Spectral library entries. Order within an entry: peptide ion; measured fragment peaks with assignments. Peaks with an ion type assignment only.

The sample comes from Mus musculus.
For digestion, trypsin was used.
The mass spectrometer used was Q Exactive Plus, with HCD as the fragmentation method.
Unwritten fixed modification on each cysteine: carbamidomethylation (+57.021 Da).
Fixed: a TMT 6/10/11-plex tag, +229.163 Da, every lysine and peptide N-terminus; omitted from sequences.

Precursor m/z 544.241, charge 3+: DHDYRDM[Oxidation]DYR
697.260:44 "y5-H2O", 651.273:45 "y5-CH4SO", 647.270:62 "b8++", 597.283:536 "b3", 522.908:62 "precursor-CH4SO+++",
517.721:54 "y7++", 485.722:211 "y7-CH4SO++", 482.256:66 "b2", 454.261:54 "a2", 450.214:44 "b5-NH3++",
345.197:205 "b1", 338.182:999 "y2", 321.155:91 "y2-NH3", 320.171:47 "y2-H2O", 299.146:55 "b3++",
230.170:289 "intact tag", 175.119:307 "y1", 158.092:107 "y1-NH3", 136.076:297 "imm Y", 112.087:47 "imm R-NH3",
110.072:465 "imm H"
Confidence in the match: 98%

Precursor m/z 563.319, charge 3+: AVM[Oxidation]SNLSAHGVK
1019.530:46 "b8", 955.534:113 "b8-CH4SO", 948.493:71 "b7", 884.499:149 "b7-CH4SO", 827.486:79 "y6",
797.465:85 "b6-CH4SO", 748.383:183 "b5", 740.454:124 "y5", 684.383:278 "b5-CH4SO", 669.421:212 "y4",
570.342:54 "b4-CH4SO", 547.309:130 "b3", 541.987:324 "precursor-CH4SO+++", 532.363:999 "y3", 483.312:96 "b3-CH4SO",
475.341:231 "y2", 414.248:104 "y6++", 400.274:269 "b2", 376.274:375 "y1", 372.279:246 "a2",
370.732:45 "y5++", 335.214:555 "y4++", 301.206:142 "b1", 273.211:26 "a1", 230.169:418 "intact tag",
209.102:93 "internal-AH", 195.087:92 "internal-HG", 181.107:42 "internal-AH-CO", 110.071:959 "imm H"
Confidence in the match: 99%

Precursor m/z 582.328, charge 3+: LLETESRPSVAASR
815.467:333 "b5", 785.925:158 "b13++", 742.415:140 "b12++", 706.899:177 "b11++", 701.865:225 "y13++",
687.376:929 "y7", 686.426:149 "b4", 671.377:110 "b10++", 669.365:101 "y7-H2O", 668.412:118 "b4-H2O",
590.323:166 "y6", 585.378:435 "b3", 576.658:204 "precursor-H2O+++ M+1", 576.323:177 "precursor-H2O+++", 529.805:259 "b7++",
503.290:87 "y5", 465.758:999 "y9++", 456.338:224 "b2", 404.223:217 "y4", 344.192:144 "y7++",
343.253:348 "b1", 315.258:194 "a1", 262.150:86 "y2", 245.123:172 "y2-NH3", 244.139:101 "y2-H2O",
230.169:948 "intact tag", 185.091:124 "internal-PS", 175.118:861 "y1", 167.081:86 "internal-PS-H2O", 158.092:376 "y1-NH3",
112.087:277 "imm R-NH3", 102.055:141 "imm E"
Confidence in the match: 99%

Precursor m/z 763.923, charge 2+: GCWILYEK
1240.645:13 "y7", 1151.568:64 "b7", 1080.623:36 "y6", 1022.527:90 "b6", 894.547:65 "y5",
859.463:249 "b5", 831.466:33 "a5", 781.461:220 "y4", 746.381:356 "b4", 718.386:124 "a4",
668.378:226 "y3", 633.298:346 "b3", 605.303:251 "a3", 505.315:156 "y2", 487.306:30 "y2-H2O",
447.220:256 "b2", 419.225:135 "a2", 376.274:537 "y1", 347.116:32 "internal-CW", 319.121:35 "internal-CW-CO",
287.190:130 "b1", 259.196:36 "a1", 230.169:999 "intact tag", 159.091:85 "imm W", 136.075:112 "imm Y"
Confidence in the match: 99%

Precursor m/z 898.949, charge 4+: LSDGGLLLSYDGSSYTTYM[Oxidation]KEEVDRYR
1363.731:35 "b11", 1298.094:30 "y19++", 1266.095:73 "y19-CH4SO++", 1173.047:52 "y17++", 1141.046:142 "y17-CH4SO++",
1115.532:67 "y16++", 1107.020:30 "y16-NH3++", 1085.636:44 "b9", 1083.532:177 "y16-CH4SO++", 1067.627:67 "b9-H2O",
998.602:77 "b8", 885.521:553 "b7", 857.528:49 "a7", 772.437:999 "b6", 744.442:255 "a6",
744.023:93 "y16+++", 659.354:615 "b5", 602.332:44 "b4", 545.312:202 "b3", 494.282:162 "y3",
477.255:42 "y3-NH3", 354.692:44 "y5++", 343.253:81 "b1", 338.181:88 "y2", 315.258:40 "a1",
251.102:30 "internal-SY", 247.644:157 "y3++", 230.169:265 "intact tag", 227.175:38 "internal-LL", 223.107:99 "internal-SY-CO",
201.123:62 "internal-LS", 199.180:43 "internal-LL-CO", 175.118:118 "y1", 173.128:34 "internal-LS-CO", 136.075:387 "imm Y"
Confidence in the match: 99%

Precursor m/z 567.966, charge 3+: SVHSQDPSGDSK
934.470:92 "y7", 883.445:237 "b6", 819.439:673 "y6", 722.386:566 "y5", 704.375:111 "y5-H2O",
640.360:158 "b4", 635.355:446 "y4", 622.349:86 "b4-H2O", 578.333:126 "y3", 553.328:397 "b3",
525.333:219 "a3", 463.307:788 "y2", 442.226:711 "b6++", 433.716:170 "b6-NH3++", 433.221:270 "b6-H2O++",
416.269:999 "b2", 410.223:230 "y6++", 398.259:61 "b2-H2O", 388.274:258 "a2", 384.712:180 "b5++",
376.275:288 "y1", 375.708:225 "b5-H2O++", 357.139:92 "internal-DPSG", 331.124:124 "internal-SQD", 320.683:318 "b4++",
317.201:276 "b1", 311.678:203 "b4-H2O++", 277.168:674 "b3++", 230.170:858 "intact tag", 216.098:136 "internal-SQ",
185.092:159 "internal-PS", 157.097:167 "internal-PS-CO", 110.071:725 "imm H", 101.071:71 "imm Q"
Confidence in the match: 90%